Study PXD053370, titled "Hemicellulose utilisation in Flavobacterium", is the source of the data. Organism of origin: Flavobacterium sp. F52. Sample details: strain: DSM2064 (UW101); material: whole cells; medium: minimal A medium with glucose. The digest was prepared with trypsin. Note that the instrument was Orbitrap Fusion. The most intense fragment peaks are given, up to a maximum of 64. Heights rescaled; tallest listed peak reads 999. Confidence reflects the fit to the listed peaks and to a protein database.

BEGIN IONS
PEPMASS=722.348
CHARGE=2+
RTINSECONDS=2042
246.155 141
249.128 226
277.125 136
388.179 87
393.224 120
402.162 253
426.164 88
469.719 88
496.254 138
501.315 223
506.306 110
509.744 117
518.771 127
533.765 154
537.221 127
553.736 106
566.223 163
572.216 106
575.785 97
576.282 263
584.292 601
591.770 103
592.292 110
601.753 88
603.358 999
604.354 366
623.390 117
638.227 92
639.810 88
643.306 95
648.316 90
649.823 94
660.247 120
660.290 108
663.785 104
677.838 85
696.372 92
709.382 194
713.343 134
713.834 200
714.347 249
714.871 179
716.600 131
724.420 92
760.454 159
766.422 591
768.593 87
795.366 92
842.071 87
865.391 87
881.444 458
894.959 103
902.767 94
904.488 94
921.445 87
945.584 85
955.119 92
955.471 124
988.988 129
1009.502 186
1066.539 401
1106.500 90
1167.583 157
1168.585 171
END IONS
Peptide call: FETGQDYPIFAR
Probability: 99%
Other contenders: none close
Chemical formula: C67H94N16O20
Theoretical neutral mass: 1442.6830 Da
Cleavages seen: 9 of 11
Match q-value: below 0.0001
Observed mass: 1442.681 Da
Order taken from the database: F1-E2, A11-R12
Fragment annotation: 246.155 = y2, 393.224 = y3, 506.306 = y4, 603.358 = y5, 766.422 = y6, 881.444 = y7, 1009.502 = y8, 1066.539 = y9, 533.765 = y9²⁺, 1167.583 = y10, 584.292 = y10²⁺, 496.254 = y8-H2O²⁺, 575.785 = y10-NH3²⁺, 639.810 = y11-H2O²⁺, 249.128 = a2, 713.343 = precursor-H2O²⁺, 713.834 = precursor-NH3²⁺, 402.162 = internal TGQD, 1168.585 = y10 isotope